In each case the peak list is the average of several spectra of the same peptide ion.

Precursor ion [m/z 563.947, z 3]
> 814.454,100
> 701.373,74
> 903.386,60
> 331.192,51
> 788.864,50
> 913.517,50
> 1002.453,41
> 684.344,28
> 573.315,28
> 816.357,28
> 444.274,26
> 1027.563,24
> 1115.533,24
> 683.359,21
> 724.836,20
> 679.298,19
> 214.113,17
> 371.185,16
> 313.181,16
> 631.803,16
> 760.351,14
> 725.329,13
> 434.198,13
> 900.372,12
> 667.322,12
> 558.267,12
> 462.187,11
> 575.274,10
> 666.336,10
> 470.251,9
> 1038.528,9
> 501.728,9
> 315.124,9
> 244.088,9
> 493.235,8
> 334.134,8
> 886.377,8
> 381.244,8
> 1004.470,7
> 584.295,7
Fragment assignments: internal-GAD at 244.088, internal-GADA at 315.124, internal-DAF at 334.134, y4 at 493.235, y9(2+) at 501.728, y10(2+) at 558.267, b6 at 575.274, y11(2+) at 631.803, y12(2+) at 667.322, y6 at 679.298, y13(2+) at 724.836, y13(2+)+i at 725.329, y14(2+) at 760.351, y15(2+) at 788.864, y7 at 816.357, y8 at 903.386, y9 at 1002.453, y10 at 1115.533
Interpretation: LGADAFLVSHDASQMK (0.99)
Modifications: none
Molecular formula: C73H116N20O24S
Monoisotopic mass: 1688.8192 Da
Share of listed intensity explained: 40%
Order not shown by the fragments: D11-A12, S13-K16

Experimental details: The sample derives from Zea mays. MS2 fragmentation method: CID.